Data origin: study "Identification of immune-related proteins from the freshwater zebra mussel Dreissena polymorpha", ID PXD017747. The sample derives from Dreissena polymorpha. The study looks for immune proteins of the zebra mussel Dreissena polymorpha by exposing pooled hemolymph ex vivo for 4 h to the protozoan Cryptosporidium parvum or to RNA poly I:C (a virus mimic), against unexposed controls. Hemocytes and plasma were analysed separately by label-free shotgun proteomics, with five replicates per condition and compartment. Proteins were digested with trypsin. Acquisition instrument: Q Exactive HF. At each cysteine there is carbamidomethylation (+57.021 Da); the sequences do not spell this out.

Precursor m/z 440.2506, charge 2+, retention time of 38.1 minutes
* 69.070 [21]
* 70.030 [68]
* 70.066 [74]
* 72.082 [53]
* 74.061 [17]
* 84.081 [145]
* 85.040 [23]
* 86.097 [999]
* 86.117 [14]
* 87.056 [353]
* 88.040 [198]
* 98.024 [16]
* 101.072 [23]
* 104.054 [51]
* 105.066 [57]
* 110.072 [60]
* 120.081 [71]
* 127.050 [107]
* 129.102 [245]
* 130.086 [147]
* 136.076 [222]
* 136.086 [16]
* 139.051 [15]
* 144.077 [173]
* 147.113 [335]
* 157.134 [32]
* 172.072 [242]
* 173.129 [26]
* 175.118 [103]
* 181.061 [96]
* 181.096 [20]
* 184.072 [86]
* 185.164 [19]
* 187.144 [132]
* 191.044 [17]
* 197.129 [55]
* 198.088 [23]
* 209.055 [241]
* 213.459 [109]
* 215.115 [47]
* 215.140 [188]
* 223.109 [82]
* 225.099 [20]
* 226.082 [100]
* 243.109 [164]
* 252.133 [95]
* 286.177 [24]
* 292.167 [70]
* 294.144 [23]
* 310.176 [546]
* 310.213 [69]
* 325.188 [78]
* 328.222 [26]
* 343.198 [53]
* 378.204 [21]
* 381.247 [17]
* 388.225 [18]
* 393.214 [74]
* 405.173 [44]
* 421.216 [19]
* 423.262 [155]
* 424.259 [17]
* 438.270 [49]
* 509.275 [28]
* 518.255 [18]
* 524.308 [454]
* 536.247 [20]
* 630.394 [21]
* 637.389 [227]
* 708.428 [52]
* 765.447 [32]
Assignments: y1 +K = 147.113; y2 +Y = 310.176; y3 +I = 423.262; y4 +T = 524.308; y5 +I = 637.389; y6 +A = 708.428; y7 +G = 765.447; b2 +NG = 172.072; b3 +A = 243.109; y1-H2O = 129.102; y1-NH3 = 130.086; y2-H2O = 292.167; b3-H2O = 225.099; b3-NH3 = 226.082; a1 = 87.056; a2 = 144.077; a3 = 215.115; internal-IT-CO = 187.144; internal-IT-H2O = 197.129; internal-IT = 215.140; internal-AIT = 286.177; internal-ITI-H2O = 310.213; internal-ITI = 328.222; internal-GAIT = 343.198; internal-TIY = 378.204; Imm-T = 74.061; Imm-K-NH3 = 84.081; Imm-L/I = 86.097; Imm-Y = 136.076
Putative IDs:
1) NGAITIYK (high)
Modifications: none | Precursor mass error: +0.5 ppm | Cleavages seen: 7 of 7 | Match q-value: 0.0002 | Organism: Dreissena polymorpha | Order taken from the database: none